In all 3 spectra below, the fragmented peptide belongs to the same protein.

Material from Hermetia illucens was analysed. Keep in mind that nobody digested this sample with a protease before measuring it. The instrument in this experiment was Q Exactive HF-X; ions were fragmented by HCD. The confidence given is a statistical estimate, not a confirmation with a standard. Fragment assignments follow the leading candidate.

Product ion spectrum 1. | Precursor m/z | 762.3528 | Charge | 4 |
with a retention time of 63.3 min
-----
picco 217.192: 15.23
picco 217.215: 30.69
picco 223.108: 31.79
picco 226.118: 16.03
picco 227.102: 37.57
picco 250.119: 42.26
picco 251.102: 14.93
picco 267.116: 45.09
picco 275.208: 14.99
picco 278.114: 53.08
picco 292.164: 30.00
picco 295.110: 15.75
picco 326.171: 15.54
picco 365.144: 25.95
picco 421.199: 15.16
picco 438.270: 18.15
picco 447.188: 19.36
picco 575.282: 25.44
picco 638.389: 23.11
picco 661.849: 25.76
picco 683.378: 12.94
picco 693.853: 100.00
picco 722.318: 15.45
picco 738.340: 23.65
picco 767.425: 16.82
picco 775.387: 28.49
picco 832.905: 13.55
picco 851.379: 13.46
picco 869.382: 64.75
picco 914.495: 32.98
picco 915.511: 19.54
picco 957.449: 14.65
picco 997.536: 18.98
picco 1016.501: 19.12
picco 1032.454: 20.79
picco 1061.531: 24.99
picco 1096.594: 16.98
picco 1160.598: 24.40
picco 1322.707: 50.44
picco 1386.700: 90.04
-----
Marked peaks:
- y2, 275.208
- y3, 438.270
- y5, 638.389
- y6, 767.425
- y7, 914.495
- y8, 1061.531
- y9, 1160.598
- y11, 1386.700
- y11++, 693.853
- y12++, 775.387
- y15++, 957.449
- b2, 295.110
- b6, 722.318
- b7, 869.382
- b8, 1032.454
- y8-CH4SO, 997.536
- y11-CH4SO++, 661.849
- b7-H2O, 851.379
- a2, 267.116
- internal-SY-CO, 223.108
- internal-PE, 227.102
- internal-YN-CO, 250.119
- internal-SY, 251.102
- internal-YN, 278.114
- internal-YK, 292.164
- internal-PEV, 326.171
- internal-SYN, 365.144
- internal-PDSF, 447.188
ID: MYKPDSFYTSYNYPEVM(ox)FESIYKK
Match probability: 99%
Other possibilities: -

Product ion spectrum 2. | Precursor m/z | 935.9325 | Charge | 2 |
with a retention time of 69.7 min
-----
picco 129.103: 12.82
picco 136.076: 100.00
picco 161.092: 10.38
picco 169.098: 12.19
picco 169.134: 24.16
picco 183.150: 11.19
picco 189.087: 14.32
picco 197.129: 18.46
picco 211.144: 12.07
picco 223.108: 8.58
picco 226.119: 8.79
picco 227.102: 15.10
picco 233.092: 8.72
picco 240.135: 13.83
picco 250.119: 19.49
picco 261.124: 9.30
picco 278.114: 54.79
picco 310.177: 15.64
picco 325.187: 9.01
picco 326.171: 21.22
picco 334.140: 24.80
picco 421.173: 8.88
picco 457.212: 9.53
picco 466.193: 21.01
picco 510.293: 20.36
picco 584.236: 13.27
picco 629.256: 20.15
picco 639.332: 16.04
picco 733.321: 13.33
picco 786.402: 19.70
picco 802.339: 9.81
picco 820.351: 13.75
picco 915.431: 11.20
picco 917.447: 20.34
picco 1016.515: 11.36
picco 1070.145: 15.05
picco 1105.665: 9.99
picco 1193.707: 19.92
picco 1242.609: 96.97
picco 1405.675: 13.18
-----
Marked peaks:
- y2, 310.177
- y4, 510.293
- y5, 639.332
- y6, 786.402
- y7, 917.447
- y8, 1016.515
- y10, 1242.609
- y11, 1405.675
- b2, 189.087
- b4, 466.193
- b5, 629.256
- y1-H2O, 129.103
- b3-H2O, 334.140
- a2, 161.092
- internal-PE, 227.102
- internal-YN-CO, 250.119
- internal-YP, 261.124
- internal-YN, 278.114
- internal-PEV, 326.171
- internal-PEVM, 457.212
- internal-PEVMFE, 733.321
- imm Y, 136.076
ID: TSYNYPEVMFESIYK
Match probability: 99%
Other possibilities: -

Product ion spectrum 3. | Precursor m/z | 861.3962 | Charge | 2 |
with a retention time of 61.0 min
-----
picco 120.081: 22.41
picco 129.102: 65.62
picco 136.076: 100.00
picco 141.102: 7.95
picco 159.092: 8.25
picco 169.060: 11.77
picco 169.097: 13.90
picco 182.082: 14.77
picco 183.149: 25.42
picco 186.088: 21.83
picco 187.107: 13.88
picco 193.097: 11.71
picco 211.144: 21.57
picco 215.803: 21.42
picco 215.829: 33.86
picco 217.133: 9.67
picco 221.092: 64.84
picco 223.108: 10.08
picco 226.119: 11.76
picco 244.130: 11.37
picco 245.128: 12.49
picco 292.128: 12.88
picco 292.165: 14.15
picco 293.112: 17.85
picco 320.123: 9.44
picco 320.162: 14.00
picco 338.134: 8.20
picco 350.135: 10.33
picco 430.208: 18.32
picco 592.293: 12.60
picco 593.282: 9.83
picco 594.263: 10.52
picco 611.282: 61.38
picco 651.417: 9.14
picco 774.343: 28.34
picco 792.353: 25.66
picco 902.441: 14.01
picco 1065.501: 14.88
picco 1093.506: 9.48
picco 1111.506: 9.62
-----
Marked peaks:
- y1, 182.082
- y5, 611.282
- y6, 774.343
- y7, 902.441
- y8, 1065.501
- b2, 221.092
- b3, 320.162
- b9, 1111.506
- y2-H2O, 292.128
- y2-NH3, 293.112
- y3-NH3, 350.135
- y5-NH3, 594.263
- b9-H2O, 1093.506
- a2, 193.097
- a3, 292.165
- internal-VS-H2O, 169.097
- internal-GQ, 186.088
- internal-VS, 187.107
- internal-PF-CO, 217.133
- internal-GVS-H2O, 226.119
- internal-GVS, 244.130
- internal-PF, 245.128
- internal-SSY-H2O, 320.123
- internal-SSY, 338.134
- internal-PFGQ, 430.208
- imm F, 120.081
- imm Y, 136.076
ID: YGVSSYYKYPFGQY
Match probability: 99%
Other possibilities: -

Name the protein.
Uncharacterized protein (HERILL_LOCUS4192, A0A7R8UJC0).

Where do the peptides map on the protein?
YGVSSYYKYPFGQY (783-796), MYKPDSFYTSYNYPEVMFESIYKK (1077-1100), TSYNYPEVMFESIYK (1085-1099).

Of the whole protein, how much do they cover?
3%, that is 38 of 1100 residues.